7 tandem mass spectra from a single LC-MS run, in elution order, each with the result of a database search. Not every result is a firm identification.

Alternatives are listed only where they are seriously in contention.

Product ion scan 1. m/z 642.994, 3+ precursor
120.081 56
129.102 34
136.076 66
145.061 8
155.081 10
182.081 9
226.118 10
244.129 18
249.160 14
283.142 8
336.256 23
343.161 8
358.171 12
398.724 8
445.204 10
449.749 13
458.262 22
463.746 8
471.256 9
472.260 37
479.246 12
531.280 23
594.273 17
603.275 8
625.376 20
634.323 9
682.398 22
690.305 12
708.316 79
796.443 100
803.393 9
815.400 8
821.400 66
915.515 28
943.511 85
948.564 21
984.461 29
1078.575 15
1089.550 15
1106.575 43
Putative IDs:
1. VLRNAAGNFYINDKSTGS, 90%
Modifications: none
Explained intensity: 79%
Organism: Homo sapiens
Ions assigned: {"120.081": "F immonium", "136.076": "Y immonium", "145.061": "y2-H2O", "244.129": "internal DK", "343.161": "internal IND", "358.171": "internal NDK", "398.724": "b8 2+", "445.204": "internal NDKS", "463.746": "b9-NH3 2+", "471.256": "internal INDK", "472.260": "b9 2+", "479.246": "y5", "594.273": "y6", "625.376": "b6", "682.398": "b7", "690.305": "y7-H2O", "708.316": "y7", "796.443": "b8", "803.393": "y8-H2O", "821.400": "y8", "915.515": "a9", "943.511": "b9", "984.461": "y9", "1078.575": "a10", "1089.550": "b10-NH3", "1106.575": "b10"}

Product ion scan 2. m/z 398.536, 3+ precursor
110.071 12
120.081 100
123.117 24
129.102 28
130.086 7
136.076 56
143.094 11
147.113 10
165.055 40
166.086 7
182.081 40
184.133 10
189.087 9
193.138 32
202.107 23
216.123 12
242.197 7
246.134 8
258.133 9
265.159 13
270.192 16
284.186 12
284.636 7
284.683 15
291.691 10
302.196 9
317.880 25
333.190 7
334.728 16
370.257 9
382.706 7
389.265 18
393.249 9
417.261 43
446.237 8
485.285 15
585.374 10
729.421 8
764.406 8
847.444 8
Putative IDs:
1. KQHEGLATFY, 60%
2. none of these, 40%
Ions assigned: {"110.071": "H immonium", "120.081": "b2-H2O 2+", "136.076": "Y immonium", "182.081": "y1", "382.706": "b7 2+", "764.406": "b7", "847.444": "b8-H2O"}

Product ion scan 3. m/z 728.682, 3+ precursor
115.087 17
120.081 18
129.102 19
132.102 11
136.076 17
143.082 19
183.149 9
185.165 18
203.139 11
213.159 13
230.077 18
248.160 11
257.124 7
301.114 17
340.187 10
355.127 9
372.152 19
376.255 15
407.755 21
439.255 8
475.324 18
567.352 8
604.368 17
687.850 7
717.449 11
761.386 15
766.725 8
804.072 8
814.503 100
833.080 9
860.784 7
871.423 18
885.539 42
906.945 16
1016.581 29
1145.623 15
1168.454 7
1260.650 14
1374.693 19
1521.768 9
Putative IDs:
1. AANDAGYFNDEMAPIEVKTK, 99%
Modifications: none
Explained intensity: 86%
Organism: Homo sapiens
Ions assigned: {"115.087": "a2", "120.081": "F immonium", "129.102": "y1-H2O", "136.076": "Y immonium", "143.082": "b2", "230.077": "internal ND", "248.160": "y2", "257.124": "b3", "301.114": "internal AND", "340.187": "internal PIE", "355.127": "b4-NH3", "372.152": "b4", "376.255": "y3", "407.755": "y7 2+", "439.255": "internal PIEV", "475.324": "y4", "567.352": "internal PIEVK", "604.368": "y5", "687.850": "y12 2+", "717.449": "y6", "761.386": "y13 2+", "814.503": "y7", "871.423": "y15 2+", "885.539": "y8", "906.945": "y16 2+", "1016.581": "y9", "1145.623": "y10", "1168.454": "b11", "1260.650": "y11", "1374.693": "y12", "1521.768": "y13"}

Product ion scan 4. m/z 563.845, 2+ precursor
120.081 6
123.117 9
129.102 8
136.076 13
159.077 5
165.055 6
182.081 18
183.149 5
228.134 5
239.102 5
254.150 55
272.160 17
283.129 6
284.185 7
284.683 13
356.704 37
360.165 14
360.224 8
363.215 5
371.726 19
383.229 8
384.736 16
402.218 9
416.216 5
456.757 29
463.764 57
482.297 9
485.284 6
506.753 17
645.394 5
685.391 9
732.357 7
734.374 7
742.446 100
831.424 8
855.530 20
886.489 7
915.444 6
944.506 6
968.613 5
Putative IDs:
1. ASILPTAIVNK, 99%
Modifications: none
Explained intensity: 44%
Organism: Homo sapiens
Ions assigned: {"129.102": "y1-H2O", "159.077": "b2", "254.150": "b3-H2O", "272.160": "b3", "360.224": "y3", "363.215": "y7-NH3 2+", "371.726": "y7 2+", "383.229": "internal LPTA", "482.297": "b5", "645.394": "y6", "742.446": "y7", "855.530": "y8", "968.613": "y9"}

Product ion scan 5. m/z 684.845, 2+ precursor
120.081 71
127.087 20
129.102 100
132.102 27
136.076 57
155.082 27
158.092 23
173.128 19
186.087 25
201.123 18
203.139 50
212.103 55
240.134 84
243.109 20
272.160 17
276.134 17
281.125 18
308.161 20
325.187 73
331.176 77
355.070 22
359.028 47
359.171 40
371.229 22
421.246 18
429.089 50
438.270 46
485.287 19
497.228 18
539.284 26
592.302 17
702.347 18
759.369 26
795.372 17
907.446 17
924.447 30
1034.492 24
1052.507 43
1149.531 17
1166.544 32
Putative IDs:
1. EKLGEYGFQNAL, 99%
Modifications: none
Explained intensity: 47%
Organism: Bos taurus
Ions assigned: {"120.081": "F immonium", "132.102": "y1", "136.076": "Y immonium", "158.092": "internal NA-CO", "186.087": "internal NA", "203.139": "y2", "240.134": "b2-H2O", "243.109": "internal QN", "276.134": "internal FQ", "371.229": "b3", "539.284": "b5-H2O", "592.302": "y5", "702.347": "b6-H2O", "759.369": "b7-H2O", "795.372": "y7-NH3", "924.447": "b8", "1034.492": "b9-H2O", "1052.507": "b9", "1149.531": "b10-NH3", "1166.544": "b10"}

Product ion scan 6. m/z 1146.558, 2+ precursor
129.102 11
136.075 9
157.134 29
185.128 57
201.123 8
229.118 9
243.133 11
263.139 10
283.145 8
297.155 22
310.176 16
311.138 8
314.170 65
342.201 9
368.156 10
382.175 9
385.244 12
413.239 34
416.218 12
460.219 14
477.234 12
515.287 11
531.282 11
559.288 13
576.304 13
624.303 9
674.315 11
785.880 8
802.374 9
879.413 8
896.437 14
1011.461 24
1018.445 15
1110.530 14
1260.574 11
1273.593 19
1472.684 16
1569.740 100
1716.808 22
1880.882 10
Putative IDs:
1. ALEVYFPAQYVDQTDLEKY, 99%
Modifications: none
Explained intensity: 81%
Organism: Homo sapiens
Ions assigned: {"136.075": "Y immonium", "157.134": "a2", "185.128": "b2", "201.123": "internal EV-CO", "229.118": "internal EV", "243.133": "internal LE", "263.139": "internal VY", "283.145": "internal YF-CO", "297.155": "internal PAQ", "310.176": "y2", "311.138": "internal YF", "314.170": "b3", "342.201": "internal LEV", "385.244": "a4", "413.239": "b4", "460.219": "internal PAQY", "559.288": "internal PAQYV", "576.304": "b5", "674.315": "internal PAQYVD", "879.413": "y7-NH3", "896.437": "y7", "1011.461": "y8", "1110.530": "y9", "1273.593": "y10", "1472.684": "y12", "1569.740": "y13", "1716.808": "y14"}

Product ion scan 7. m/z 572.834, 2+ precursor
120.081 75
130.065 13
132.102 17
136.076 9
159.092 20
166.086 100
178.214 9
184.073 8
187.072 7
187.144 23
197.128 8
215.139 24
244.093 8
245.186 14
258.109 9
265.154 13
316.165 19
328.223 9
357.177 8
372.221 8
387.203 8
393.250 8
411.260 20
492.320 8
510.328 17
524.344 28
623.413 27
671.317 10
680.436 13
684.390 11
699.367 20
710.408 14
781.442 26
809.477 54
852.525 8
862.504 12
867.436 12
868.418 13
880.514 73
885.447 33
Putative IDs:
1. VPVTLIGEAVF, 99%
Modifications: none
Explained intensity: 66%
Organism: Homo sapiens
Ions assigned: {"120.081": "F immonium", "166.086": "y1", "187.072": "internal GE", "187.144": "internal TL-CO", "197.128": "b2", "215.139": "internal TL", "258.109": "internal GEA", "265.154": "y2", "328.223": "internal TLI", "357.177": "internal GEAV", "411.260": "internal PVTL", "492.320": "b5-H2O", "510.328": "b5", "524.344": "internal PVTLI", "623.413": "b6", "680.436": "b7", "809.477": "b8", "852.525": "a9", "862.504": "b9-H2O", "880.514": "b9"}

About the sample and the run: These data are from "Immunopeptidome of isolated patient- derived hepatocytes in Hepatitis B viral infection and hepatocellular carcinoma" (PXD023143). This sample is of Homo sapiens origin. Conditions of this sample: extract: HLA-I bound peptides (immunoprecipitation). No protease was used to prepare these peptides. These are HCD spectra acquired on Orbitrap Fusion Lumos.